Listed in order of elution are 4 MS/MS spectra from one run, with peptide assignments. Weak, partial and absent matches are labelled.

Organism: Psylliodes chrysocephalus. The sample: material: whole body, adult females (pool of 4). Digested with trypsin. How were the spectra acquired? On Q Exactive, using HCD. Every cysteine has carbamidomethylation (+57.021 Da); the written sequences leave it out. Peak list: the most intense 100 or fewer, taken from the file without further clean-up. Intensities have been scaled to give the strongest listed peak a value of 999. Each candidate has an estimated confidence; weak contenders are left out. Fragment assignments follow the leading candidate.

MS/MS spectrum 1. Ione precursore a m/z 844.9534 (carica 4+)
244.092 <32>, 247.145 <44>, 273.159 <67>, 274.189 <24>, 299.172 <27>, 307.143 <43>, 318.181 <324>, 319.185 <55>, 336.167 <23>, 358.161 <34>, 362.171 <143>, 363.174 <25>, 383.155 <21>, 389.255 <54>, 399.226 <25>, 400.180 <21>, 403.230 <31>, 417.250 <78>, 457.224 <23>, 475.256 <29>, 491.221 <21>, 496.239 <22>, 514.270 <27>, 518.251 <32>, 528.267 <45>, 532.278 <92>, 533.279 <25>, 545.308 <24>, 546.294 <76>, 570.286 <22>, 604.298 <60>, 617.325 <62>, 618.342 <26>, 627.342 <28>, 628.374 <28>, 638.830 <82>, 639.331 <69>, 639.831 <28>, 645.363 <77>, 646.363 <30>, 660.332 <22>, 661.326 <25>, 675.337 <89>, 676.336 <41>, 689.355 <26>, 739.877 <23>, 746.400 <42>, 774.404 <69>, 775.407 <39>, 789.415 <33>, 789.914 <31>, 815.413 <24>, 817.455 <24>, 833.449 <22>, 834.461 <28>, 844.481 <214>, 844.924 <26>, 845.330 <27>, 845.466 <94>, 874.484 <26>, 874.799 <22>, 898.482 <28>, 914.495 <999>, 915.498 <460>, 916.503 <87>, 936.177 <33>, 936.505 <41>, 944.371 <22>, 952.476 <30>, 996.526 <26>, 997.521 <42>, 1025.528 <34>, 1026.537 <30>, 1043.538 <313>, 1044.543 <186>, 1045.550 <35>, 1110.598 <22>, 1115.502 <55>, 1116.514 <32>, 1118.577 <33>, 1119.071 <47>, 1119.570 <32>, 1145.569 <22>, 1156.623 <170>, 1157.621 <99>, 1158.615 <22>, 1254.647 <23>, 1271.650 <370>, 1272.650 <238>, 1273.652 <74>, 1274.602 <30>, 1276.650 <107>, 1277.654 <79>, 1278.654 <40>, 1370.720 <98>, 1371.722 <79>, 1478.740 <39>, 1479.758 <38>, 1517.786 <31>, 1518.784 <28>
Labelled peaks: y10 = 1276.650; y10^2 = 638.830; y10 13C = 1277.654; y10^2 13C = 639.331; y19^2 13C = 1119.071; y2 = 307.143; y10 13C2 = 1278.654; y12 = 1478.740; y19^2 = 1118.577; y13^2 = 789.415; y19^2 13C2 = 1119.570; y13^2 13C = 789.914; y7 = 952.476; y10^2 13C2 = 639.831; b3 = 299.172; y11^2 = 689.355; y6 = 815.413; y22^2 = 1254.647; y12^2 = 739.877; b6 = 570.286
Best hit: AVQDGVLALSGKPIDYGIVTTPQVHYFVVCK isolated at M+2 (confidence 90%)

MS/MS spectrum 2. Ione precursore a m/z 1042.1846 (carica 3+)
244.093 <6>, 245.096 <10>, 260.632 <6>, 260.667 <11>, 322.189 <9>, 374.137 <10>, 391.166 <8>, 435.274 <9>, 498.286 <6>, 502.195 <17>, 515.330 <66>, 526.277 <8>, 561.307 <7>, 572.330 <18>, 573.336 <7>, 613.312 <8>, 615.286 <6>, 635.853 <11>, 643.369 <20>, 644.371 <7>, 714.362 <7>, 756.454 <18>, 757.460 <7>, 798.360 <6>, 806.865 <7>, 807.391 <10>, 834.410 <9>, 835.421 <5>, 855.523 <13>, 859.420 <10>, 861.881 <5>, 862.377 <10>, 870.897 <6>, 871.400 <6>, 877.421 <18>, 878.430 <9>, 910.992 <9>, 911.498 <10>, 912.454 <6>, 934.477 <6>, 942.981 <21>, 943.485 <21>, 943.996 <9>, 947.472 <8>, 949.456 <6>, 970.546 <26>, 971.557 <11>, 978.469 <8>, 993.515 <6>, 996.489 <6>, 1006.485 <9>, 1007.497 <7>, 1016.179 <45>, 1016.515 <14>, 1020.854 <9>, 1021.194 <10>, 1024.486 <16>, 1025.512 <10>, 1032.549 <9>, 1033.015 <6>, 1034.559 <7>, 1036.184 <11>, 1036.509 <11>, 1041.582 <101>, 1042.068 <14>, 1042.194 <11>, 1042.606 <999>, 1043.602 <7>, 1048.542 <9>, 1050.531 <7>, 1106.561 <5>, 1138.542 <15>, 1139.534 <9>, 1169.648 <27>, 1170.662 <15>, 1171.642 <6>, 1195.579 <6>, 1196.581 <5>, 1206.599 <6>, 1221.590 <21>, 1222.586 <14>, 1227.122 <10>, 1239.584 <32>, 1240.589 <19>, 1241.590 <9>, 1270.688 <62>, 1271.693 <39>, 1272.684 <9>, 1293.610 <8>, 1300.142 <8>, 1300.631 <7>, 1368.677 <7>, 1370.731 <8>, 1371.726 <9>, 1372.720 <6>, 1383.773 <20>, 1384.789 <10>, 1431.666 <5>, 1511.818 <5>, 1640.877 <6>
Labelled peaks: y11 = 1270.688; y11 13C = 1271.693; b10 = 1239.584; y10 = 1169.648; y8 = 970.546; b10-H2O = 1221.590; y16^2 13C = 943.485; y16^2 = 942.981; y5 = 643.369; y12 = 1383.773; b10 13C = 1240.589; y6 = 756.454; b7 = 877.421; y4 = 572.330; int(PM[Oxidation]EQ) = 502.195; b8 = 1024.486; b9 = 1138.542; b10-H2O 13C = 1222.586; y7 = 855.523; y8 13C = 971.557; precursor-NH3^3 = 1036.184; y11^2 = 635.853; b14-NH3^2 = 862.377; int(PM[Oxidation]E) = 374.137; y16-CH4SO^2 13C = 911.498; int(PM[Oxidation]) = 245.096; b7-H2O = 859.420; y3 = 435.274; b10 13C2 = 1241.590; b8-H2O = 1006.485; y16-CH4SO^2 = 910.992; b7 13C = 878.430; y2 = 322.189; b4 = 526.277; b5 = 613.312; b13^2 = 806.865; y6 13C = 757.460; b8-H2O 13C = 1007.497; y5 13C = 644.371; y18^2 = 1050.531; y4 13C = 573.336; b6 = 714.362; y17^2 = 993.515; y16-NH3^2 = 934.477; y14 = 1640.877; int(PM[Oxidation]EQI) = 615.286; b13-NH3^2 = 798.360; y23^3 = 912.454; b14^2 = 870.897; b14^2 13C = 871.400; a4 = 498.286; y13 = 1511.818; b14-H2O^2 = 861.881
Best hit: LFQHSTYFNTPM[Oxidation]EQITQADVLAHLFR isolated at M+1 (confidence 98%)

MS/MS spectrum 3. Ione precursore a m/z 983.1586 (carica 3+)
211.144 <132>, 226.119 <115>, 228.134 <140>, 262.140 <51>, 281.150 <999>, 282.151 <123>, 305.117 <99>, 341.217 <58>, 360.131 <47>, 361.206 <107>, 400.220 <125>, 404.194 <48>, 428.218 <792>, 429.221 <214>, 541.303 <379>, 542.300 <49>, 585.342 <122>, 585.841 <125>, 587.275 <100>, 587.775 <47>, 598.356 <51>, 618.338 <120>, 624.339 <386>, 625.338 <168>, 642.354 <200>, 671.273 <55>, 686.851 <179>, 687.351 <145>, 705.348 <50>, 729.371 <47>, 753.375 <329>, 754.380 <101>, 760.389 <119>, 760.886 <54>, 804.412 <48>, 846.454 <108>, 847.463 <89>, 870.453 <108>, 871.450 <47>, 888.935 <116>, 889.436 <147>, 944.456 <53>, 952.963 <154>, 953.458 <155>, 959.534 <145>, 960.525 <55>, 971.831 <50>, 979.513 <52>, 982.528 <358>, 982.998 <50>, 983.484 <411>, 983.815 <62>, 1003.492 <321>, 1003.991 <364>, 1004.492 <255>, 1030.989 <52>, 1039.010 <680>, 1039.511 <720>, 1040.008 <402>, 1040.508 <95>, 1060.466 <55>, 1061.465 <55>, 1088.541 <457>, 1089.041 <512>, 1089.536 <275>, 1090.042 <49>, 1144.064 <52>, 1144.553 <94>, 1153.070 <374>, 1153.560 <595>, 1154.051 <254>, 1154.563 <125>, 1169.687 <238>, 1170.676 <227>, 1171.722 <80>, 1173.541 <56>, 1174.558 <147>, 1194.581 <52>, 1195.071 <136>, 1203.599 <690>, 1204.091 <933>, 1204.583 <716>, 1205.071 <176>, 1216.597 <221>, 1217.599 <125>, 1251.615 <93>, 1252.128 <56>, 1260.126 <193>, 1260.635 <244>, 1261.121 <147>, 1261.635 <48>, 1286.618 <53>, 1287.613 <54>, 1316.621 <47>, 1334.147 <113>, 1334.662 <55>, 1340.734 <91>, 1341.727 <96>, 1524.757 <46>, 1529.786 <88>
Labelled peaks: y20^2 13C = 1204.091; y17^2 13C = 1039.511; y20^2 13C2 = 1204.583; y20^2 = 1203.599; y17^2 = 1039.010; y18^2 13C = 1089.041; y18^2 = 1088.541; y17^2 13C2 = 1040.008; y19^2 = 1153.070; y16^2 13C = 1003.991; y16^2 = 1003.492; y18^2 13C2 = 1089.536; y16^2 13C2 = 1004.492; y21^2 13C = 1260.635; y10 = 1216.597; y21^2 = 1260.126; y11^2 = 686.851; y15^2 13C = 953.458; y15^2 = 952.963; y14^2 13C = 889.436; y11^2 13C = 687.351; y20-NH3^2 = 1195.071; y10 13C = 1217.599; int(VATQ) = 400.220; y12^2 = 760.389; y14^2 = 888.935; y17^2 13C3 = 1040.508; y19-NH3^2 = 1144.553; y21-NH3^2 = 1251.615; y12^2 13C = 760.886; y15-NH3^2 = 944.456; y19-H2O^2 = 1144.064; y20-H2O^2 = 1194.581; y6 = 705.348; y18^2 13C3 = 1090.042; y7 = 804.412
Best hit: ALPFLTEVATQQEFRPWEVSELSNR (confidence 90%)

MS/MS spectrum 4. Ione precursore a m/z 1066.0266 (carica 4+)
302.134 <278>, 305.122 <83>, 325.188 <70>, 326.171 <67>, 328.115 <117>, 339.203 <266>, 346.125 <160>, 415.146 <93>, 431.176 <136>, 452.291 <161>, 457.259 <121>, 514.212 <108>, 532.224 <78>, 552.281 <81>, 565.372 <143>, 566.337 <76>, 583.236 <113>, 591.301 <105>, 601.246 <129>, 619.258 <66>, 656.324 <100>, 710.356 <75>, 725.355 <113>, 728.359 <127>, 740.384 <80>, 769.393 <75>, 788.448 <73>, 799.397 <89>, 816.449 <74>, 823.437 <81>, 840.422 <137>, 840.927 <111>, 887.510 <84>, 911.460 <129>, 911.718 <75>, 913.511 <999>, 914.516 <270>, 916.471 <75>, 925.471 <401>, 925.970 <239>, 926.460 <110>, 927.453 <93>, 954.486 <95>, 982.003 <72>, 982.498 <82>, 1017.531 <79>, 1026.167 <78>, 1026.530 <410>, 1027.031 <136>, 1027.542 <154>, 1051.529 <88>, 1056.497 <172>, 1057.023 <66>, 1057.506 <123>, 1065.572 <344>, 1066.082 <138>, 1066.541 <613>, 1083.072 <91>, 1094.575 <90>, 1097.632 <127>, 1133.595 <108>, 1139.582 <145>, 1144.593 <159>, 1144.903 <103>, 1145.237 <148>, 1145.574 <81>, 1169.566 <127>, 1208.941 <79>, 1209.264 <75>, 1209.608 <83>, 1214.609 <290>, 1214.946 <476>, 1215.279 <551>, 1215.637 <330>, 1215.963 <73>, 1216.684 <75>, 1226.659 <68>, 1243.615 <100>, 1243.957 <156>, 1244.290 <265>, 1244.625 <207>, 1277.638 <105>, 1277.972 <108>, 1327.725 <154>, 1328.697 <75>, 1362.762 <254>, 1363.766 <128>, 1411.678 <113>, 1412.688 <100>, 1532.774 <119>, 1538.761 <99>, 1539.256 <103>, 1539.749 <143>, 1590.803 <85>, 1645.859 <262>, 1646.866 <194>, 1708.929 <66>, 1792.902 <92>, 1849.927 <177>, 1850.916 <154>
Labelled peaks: y16^2 = 925.471; b3 = 302.134; y16^2 13C = 925.970; y16 = 1849.927; y9 = 1056.497; int(DET) = 346.125; y16 13C = 1850.916; y30^3 13C = 1145.237; y27^2 13C2 = 1539.749; b4 = 431.176; b6-H2O = 601.246; y6 = 728.359; y10 = 1169.566; y9 13C = 1057.506; int(DET-H2O) = 328.115; y12 = 1411.678; y34^3 13C = 1277.972; b5-H2O = 514.212; y5 = 591.301; y34^3 = 1277.638; y27^2 13C = 1539.256; y30^3 = 1144.903; y12 13C = 1412.688; y27^2 = 1538.761; y7 = 799.397; y17^2 13C = 982.498; y30^3 13C2 = 1145.574; y18^2 = 1017.531; b5 = 532.224; y27^3 = 1026.167; y16-H2O^2 = 916.471; y6-H2O = 710.356; y17^2 = 982.003; int(PIN[Deamidated]) = 326.171; b6 = 619.258
Best hit: SVDETSPIN[Deamidated]QISESINHFVEALPDILNQLEQAHSEDIK (confidence 40%); or SVDETSPINQISESINHFVEALPDILNQLEQAHSEDIK isolated at M+1 (confidence 35%); or SVDETSPINQ[Deamidated]ISESINHFVEALPDILNQLEQAHSEDIK (confidence 10%); or SVDETSPINQISESIN[Deamidated]HFVEALPDILNQLEQAHSEDIK (confidence 5%)
A deamidated peptide is hard to tell from a heavier isotope of the unmodified one.